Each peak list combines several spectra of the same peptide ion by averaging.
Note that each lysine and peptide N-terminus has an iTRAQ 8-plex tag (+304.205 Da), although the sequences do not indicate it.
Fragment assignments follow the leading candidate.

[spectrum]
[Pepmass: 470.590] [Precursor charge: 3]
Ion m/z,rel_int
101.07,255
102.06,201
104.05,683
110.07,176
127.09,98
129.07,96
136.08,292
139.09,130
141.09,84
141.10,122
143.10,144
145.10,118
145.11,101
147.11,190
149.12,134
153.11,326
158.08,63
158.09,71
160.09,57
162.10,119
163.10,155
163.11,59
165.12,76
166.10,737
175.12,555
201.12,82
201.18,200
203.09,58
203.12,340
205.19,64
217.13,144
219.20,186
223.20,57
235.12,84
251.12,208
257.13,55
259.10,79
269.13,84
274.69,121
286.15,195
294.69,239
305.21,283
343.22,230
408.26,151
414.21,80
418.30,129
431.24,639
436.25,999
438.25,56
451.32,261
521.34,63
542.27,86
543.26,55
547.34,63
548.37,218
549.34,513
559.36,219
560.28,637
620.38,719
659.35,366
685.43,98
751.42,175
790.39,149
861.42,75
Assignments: 175.12 [y1 +R]; 431.24 [y4 +GAQ]; 560.28 [y5 +E]; 659.35 [y6 +V]; 790.39 [y7 +M]; 861.42 [y8 +A]; 436.25 [b1 +M]; 549.34 [b2 +I]; 620.38 [b3 +A]; 751.42 [b4 +M]; 158.09 [y1-NH3]; 286.15 [y2-NH3]; 414.21 [y4-NH3]; 542.27 [y5-H2O]; 543.26 [y5-NH3]; 408.26 [a1]; 521.34 [a2]; 129.07 [GA internal]; 203.09 [AM internal]; 257.13 [GAQ internal]; 101.07 [immonium Q]; 102.06 [immonium E]; 104.05 [immonium M]; 305.21 [tag ion]
Candidates: {"MIAMVEGAQR": "confident, 99%"}
PTMs: only the fixed ones; Monoisotopic mass: 1408.7473 Da; Share of listed intensity explained: 53%; Bonds covered: 7 of 9; Stretches of unproven order: G7-Q9

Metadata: Material from Escherichia coli was analysed. Precursors were fragmented using HCD.